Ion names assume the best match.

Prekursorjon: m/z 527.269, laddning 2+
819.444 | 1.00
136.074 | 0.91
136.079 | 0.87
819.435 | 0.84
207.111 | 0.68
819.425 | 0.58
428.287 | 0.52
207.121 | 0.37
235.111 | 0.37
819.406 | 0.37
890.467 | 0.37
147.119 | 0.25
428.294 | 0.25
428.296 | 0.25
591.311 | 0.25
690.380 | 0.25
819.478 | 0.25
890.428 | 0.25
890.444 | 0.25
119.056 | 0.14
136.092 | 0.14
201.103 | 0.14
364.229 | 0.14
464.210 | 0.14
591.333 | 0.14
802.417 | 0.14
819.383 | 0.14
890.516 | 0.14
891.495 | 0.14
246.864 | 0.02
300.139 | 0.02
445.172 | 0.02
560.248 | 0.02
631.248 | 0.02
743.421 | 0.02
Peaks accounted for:
immonium Y 136.07
a2 207.11
b2 235.11
y4 428.29
y5 591.31
y6 690.38
y7-NH3 802.42
y7 819.43
y8 890.47
Ranking:
1. YAEVM[Dioxidation]PALK: good
Mods: dioxidation on M5; Theoretical neutral mass: 1052.5212 Da; Explained intensity: 39%; Backbone bonds with an ion: 5 of 8; From protein: 5-methyltetrahydropteroyltriglutamate--homocysteine S-methyltransferase (QYE76_017746, A0AAD8W3I6); Taxon: Lolium multiflorum; Precursor neutral mass: 1052.523 Da; Order not shown by the fragments: P6-K9

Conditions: The sample comes from Lolium multiflorum. Digestion: trypsin. Acquired on TripleTOF 6600.